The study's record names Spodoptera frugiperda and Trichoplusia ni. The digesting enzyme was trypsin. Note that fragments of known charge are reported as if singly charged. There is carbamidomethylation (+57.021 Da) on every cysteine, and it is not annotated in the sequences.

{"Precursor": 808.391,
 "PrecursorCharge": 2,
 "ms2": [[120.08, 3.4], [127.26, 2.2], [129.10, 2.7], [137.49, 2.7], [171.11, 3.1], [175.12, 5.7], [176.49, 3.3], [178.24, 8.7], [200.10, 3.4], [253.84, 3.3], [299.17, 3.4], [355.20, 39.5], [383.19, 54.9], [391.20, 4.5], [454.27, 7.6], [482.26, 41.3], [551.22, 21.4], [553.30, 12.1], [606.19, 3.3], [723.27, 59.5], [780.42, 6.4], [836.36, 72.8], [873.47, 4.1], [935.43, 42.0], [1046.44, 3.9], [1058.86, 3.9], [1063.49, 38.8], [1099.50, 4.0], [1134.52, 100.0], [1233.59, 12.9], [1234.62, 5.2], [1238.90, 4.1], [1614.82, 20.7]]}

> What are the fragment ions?
175.12 is y1 | 391.20 is y3 | 551.22 is y4 | 723.27 is y6 | 836.36 is y7 | 935.43 is y8 | 1063.49 is y9 | 1134.52 is y10 | 1233.59 is y11 | 383.19 is b4 | 482.26 is b5 | 553.30 is b6 | 780.42 is b8 | 1046.44 is y9-NH3 | 355.20 is a4 | 454.27 is a5 | 171.11 is int. VA | 200.10 is int. AQ | 299.17 is int. VAQ

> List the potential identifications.
[-17.0265]-QSALVAQVLGDCSER
Certainty: secure

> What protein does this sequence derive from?
Exportin-5 (LOC118263828, A0A9R0EG88, Spodoptera frugiperda), residues 666 to 680 (other genes whose proteins hold it: 3).

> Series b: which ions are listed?
b4, b5, b6 and b8.

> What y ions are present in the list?
y1, y3, y4, y6, y7, y8, y9, y10 and y11.